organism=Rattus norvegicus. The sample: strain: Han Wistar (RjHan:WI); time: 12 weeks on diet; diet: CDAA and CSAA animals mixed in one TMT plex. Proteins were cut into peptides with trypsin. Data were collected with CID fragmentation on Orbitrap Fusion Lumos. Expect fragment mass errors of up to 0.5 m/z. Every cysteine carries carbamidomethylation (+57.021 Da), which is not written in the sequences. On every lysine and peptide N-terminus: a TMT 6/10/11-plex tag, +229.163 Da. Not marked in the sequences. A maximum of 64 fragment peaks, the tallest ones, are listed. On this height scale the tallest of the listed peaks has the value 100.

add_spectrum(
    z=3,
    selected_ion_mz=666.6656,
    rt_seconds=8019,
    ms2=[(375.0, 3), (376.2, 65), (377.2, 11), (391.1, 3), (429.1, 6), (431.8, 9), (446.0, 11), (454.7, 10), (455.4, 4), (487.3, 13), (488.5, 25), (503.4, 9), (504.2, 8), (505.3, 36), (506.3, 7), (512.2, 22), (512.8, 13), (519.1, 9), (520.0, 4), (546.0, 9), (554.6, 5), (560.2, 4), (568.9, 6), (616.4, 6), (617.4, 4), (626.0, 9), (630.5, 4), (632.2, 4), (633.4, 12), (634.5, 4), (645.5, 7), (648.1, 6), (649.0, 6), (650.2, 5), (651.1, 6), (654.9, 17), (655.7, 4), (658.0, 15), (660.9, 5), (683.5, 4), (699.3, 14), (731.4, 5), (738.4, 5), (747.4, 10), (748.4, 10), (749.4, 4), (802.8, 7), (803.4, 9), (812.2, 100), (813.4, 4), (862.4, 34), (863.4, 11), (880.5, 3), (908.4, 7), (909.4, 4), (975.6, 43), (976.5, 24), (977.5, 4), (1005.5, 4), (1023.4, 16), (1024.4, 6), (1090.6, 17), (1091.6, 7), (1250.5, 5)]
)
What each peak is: 812.2 is b12^2+, 376.2 is y1, 975.6 is b7, 505.3 is y2, 862.4 is b6, 488.5 is b7^2+, 976.5 is b7 iso1, 512.2 is y6^2+, 1090.6 is b8, 1023.4 is y6, 487.3 is b3, 633.4 is y3, 377.2 is y1 iso1, 863.4 is b6 iso1, 454.7 is y5^2+, 748.4 is y4, 747.4 is b11^2+ or y10-H2O^2+, 503.4 is y6-H2O^2+, 431.8 is b6^2+, 546.0 is b8^2+, 626.0 is b9^2+, 908.4 is y5, 1091.6 is b8 iso1, 506.3 is y2 iso1, 1024.4 is y6 iso1, 568.9 is y7^2+, 616.4 is y3-NH3, 738.4 is b11-H2O^2+, 731.4 is y4-NH3, 1250.5 is b9, 683.5 is b10^2+, 909.4 is y5 iso1, 634.5 is y3 iso1, 749.4 is y4 iso1
Call: LGSPDYIDCDQEK [confident]
Mods: only the fixed ones
Formula: C80[13C]8H138N18[15N]2O30S
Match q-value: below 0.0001
Neutral mass: 1996.975 Da
Stretches of unproven order: L1-S3, P4-Y6